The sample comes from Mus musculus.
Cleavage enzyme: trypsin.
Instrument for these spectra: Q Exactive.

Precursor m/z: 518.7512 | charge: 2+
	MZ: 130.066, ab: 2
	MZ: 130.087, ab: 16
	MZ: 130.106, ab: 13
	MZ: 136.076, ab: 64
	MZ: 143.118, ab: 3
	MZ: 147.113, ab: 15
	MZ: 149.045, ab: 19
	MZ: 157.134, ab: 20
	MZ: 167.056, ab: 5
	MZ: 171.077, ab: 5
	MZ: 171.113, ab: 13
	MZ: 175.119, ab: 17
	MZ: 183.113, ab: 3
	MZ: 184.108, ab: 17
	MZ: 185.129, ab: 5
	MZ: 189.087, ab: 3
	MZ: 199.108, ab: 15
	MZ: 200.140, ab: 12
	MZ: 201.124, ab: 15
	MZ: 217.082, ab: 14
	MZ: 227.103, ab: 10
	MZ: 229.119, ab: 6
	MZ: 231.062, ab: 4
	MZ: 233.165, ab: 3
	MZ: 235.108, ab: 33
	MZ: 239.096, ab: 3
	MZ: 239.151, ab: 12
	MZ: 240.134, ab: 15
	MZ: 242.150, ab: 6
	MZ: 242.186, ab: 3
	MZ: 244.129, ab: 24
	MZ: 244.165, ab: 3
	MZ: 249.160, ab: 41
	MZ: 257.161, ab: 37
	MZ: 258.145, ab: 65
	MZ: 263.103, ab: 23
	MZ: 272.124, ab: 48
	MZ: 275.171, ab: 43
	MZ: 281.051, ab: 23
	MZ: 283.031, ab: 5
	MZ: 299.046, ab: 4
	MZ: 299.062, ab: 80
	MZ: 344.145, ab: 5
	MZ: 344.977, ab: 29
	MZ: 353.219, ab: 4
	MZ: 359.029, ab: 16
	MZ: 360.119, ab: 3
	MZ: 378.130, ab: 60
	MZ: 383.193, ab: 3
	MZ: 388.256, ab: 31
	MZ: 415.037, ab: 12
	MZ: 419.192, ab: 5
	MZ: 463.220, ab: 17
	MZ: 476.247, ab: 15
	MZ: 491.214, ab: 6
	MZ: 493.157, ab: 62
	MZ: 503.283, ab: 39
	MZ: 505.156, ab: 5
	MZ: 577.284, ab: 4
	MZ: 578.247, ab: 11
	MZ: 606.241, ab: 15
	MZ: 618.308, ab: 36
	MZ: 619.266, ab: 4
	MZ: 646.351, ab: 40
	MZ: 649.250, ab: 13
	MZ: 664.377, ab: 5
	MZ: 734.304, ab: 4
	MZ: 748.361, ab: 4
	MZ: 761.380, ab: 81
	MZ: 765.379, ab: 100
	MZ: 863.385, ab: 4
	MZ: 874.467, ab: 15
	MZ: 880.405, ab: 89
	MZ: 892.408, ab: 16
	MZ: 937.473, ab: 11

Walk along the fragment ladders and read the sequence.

Neutral precursor mass: 1035.488 Da, from m/z 518.7512 at charge 2+.

y ions read from the C-terminal end; the starting point is water plus a proton (19.018):
y1 147.113: +128.095 = K
y2 275.171: +128.058 = Q
y3 388.256: +113.085 = L/I
y4 503.283: +115.027 = D
y5 618.308: +115.025 = D
y6 765.379: +147.071 = F
y7 880.405: +115.026 = D
Gap between the last y ion and the whole peptide (MH+): 156.09 = V with the terminal +57.02

Reading from the N-terminal end, the b series starts at a proton (1.007):
b2 272.124: +271.117 = perhaps D + R (order unknown)
b3 419.192: +147.068 = F
b5 649.250: +230.058 = maybe D + D
Spacing between the final b ion and MH+ minus water: 369.23 = a gap of unknown composition

matched_peptide = (+57.02)-VDFDDIQK; calculated_mass = 1035.487 Da. The ladders do not distinguish L from I.

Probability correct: 0.90
Annotation: y1 147.113; y2 275.171; y3 388.256; y4 503.283; y5 618.308; y6 765.379; y6^2 383.193; y7 880.405; b2 272.124; b3 419.192; b5 649.250; y1-NH3 130.087; y2-H2O 257.161; y2-NH3 258.145; y7-NH3 863.385; a2 244.129; int(DDI) 344.145; int(DFD) 378.130; int(FDDI) 491.214; int(DFDD) 493.157